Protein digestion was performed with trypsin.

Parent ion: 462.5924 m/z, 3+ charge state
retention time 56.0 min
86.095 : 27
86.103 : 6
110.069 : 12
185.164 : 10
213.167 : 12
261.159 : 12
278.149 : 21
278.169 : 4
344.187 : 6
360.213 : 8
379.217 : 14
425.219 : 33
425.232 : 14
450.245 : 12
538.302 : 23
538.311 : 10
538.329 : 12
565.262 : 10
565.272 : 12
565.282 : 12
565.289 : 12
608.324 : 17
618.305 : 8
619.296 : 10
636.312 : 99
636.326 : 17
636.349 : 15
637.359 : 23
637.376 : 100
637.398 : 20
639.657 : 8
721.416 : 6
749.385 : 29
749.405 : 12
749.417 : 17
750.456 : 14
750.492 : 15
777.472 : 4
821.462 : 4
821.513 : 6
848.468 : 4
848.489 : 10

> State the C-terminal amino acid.
Lysine, i.e. K.

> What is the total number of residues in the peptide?
Peptide length = 12 residues.

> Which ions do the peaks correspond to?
[(278.149, "y2"), (425.219, "y3"), (538.302, "y4"), (637.376, "y5"), (750.456, "y6"), (450.245, "b4"), (565.272, "b5"), (636.312, "b6"), (749.385, "b7"), (848.468, "b8"), (618.305, "b6-H2O"), (619.296, "b6-NH3"), (261.159, "LF internal"), (86.095, "L/I immonium"), (110.069, "H immonium")]

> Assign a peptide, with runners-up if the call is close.
- HLQADAIVLFMK, probability 0.99

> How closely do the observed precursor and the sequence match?
The calculated m/z is 462.5918, so the error is +1.2 ppm.

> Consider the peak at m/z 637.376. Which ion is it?
The peak at m/z 637.376 is assigned to y5, which represents the last 5 residues (VLFMK), charge 1+.

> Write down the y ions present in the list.
y2, y3, y4, y5 and y6.